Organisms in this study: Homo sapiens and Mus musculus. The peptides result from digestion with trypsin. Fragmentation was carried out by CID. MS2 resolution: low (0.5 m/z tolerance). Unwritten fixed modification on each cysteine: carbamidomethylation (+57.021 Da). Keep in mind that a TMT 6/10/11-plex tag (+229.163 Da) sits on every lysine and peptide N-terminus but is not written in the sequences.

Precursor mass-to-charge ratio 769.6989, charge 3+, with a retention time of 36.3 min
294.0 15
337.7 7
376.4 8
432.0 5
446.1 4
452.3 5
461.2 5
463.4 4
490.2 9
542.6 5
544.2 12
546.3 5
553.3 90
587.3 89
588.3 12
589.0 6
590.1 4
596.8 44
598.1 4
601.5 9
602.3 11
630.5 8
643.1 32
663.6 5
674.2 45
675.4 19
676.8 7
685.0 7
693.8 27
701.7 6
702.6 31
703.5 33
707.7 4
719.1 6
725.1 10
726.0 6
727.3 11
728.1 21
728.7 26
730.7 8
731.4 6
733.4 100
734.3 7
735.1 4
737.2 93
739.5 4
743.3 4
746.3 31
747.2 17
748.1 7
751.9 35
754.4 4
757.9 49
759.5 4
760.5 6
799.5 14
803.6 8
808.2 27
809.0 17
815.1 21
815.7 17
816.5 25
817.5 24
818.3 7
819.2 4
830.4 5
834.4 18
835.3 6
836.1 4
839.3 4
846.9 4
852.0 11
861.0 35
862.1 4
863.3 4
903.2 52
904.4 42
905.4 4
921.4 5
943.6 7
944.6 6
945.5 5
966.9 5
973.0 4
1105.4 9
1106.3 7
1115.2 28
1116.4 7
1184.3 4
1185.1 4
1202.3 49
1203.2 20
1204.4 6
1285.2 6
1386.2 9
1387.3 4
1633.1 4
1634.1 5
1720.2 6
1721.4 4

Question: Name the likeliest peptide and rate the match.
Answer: SEPSADSPDSPSSCSPNK (prob. 0.99)

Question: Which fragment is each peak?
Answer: y3^2+ 294.0, y4^2+ 337.7, b2 446.1, y6^2+ 461.2, y2 490.2, y8^2+ 553.3, y3 587.3, y3 13C 588.3, y9^2+ 596.8, b10^2+ 601.5, y4 674.2, y4 13C 675.4, b12^2+ or y11-H2O^2+ 693.8, y11^2+ 702.6, b13-H2O^2+ 728.1, b13^2+ 737.2, y12^2+ 746.3, y13^2+ 803.6, b14-H2O^2+ 808.2, y5 834.4, y5 13C 835.3, y14^2+ 839.3, b15-H2O^2+ 852.0, b15^2+ 861.0, b7 903.2, y6 921.4, y8 1105.4, y8 13C 1106.3, b9 1115.2, b10-H2O 1184.3, b10 1202.3, b10 13C 1203.2

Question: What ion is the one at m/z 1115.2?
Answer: The peak at m/z 1115.2 belongs to b9, i.e. the first 9 residues (SEPSADSPD), charge 1+.

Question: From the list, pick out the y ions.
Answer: y2, y3, y4, y5, y6, y8, y9, y11, y12, y13 and y14.

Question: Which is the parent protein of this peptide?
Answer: NHS-like protein 1 (Nhsl1, Q8CAF4, Mus musculus), residues 1445 to 1462.

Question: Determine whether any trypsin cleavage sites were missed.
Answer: None.